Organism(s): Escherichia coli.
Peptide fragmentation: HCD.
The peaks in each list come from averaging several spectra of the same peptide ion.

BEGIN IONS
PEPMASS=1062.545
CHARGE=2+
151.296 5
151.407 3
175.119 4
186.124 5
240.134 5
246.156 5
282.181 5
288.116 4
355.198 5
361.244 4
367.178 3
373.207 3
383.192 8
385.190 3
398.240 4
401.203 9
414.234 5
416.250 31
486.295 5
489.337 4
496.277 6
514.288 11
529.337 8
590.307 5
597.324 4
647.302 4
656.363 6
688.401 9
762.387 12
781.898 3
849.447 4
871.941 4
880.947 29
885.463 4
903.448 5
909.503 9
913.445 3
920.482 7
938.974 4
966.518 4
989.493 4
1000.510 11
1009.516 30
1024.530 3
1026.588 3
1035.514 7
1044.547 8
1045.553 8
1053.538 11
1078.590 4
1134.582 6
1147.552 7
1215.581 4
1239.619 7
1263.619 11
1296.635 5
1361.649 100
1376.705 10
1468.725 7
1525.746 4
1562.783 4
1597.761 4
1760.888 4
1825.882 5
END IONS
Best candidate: LK(+57.02)DLETQSQDGTFDKLTK - likely; alternatively (+57.02)-LKDLETQSQDGTFDKLTK - long shot
Positional isomers that this scan does not fully resolve.
Organism: Escherichia coli
Fragment assignments (best match): 282.181 -> b2-NH3 | 361.244 -> y3 | 414.234 -> b3 | 489.337 -> y4 | 656.363 -> b5 | 885.463 -> b7 | 909.503 -> y8 | 913.445 -> y16(2+) | 938.974 -> b16(2+) | 989.493 -> b17(2+) | 1024.530 -> y9 | 1053.538 -> prec-H2O(2+) | 1134.582 -> y10-H2O | 1215.581 -> b10 | 1239.619 -> y11 | 1468.725 -> y13 | 1597.761 -> y14 | 1825.882 -> y16